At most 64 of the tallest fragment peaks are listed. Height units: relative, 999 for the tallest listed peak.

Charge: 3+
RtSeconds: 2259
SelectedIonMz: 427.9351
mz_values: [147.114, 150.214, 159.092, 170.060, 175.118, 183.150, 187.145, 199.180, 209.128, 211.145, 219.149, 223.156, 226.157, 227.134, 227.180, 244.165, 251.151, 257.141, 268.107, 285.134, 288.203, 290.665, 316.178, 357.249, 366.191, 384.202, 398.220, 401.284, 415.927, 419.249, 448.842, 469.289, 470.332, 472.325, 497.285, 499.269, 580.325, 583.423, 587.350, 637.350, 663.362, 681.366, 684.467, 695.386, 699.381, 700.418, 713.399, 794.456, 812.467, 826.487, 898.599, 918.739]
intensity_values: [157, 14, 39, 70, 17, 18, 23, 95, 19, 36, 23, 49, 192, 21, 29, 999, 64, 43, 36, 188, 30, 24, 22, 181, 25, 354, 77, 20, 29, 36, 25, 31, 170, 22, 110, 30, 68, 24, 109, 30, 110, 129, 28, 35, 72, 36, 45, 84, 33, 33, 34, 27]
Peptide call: VFHITTLIIPK, 0.99
PTMs: none; Precursor error: -1.7 ppm; Bonds covered: 8 of 10; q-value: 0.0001; Observed mass: 1280.783 Da
Peak annotations: y2 (244.17), b3 (384.20), y2-H2O (226.16), int FH (285.13), y3 (357.25), y4 (470.33), y1 (147.11), b6-H2O (681.37), b4 (497.29), b7-H2O (794.46), int FHI (398.22), b6 (699.38), b5-H2O (580.33), int HI (251.15), int HI-CO (223.16), int FH-CO (257.14), int IP (211.15), y8 (898.60), b7 (812.47), a4 (469.29), int FHIT (499.27), y6 (684.47), b3-H2O (366.19), y5 (583.42), b5-H2O²⁺ (290.67), a2 (219.15), int IP-CO (183.15)

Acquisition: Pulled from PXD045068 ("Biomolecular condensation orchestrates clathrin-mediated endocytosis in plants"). The sample under study is from Arabidopsis thaliana. Experimental condition: strain: PSB-D; material: cell suspension culture. Proteolytic enzyme: trypsin. The mass spectrometer was Q Exactive.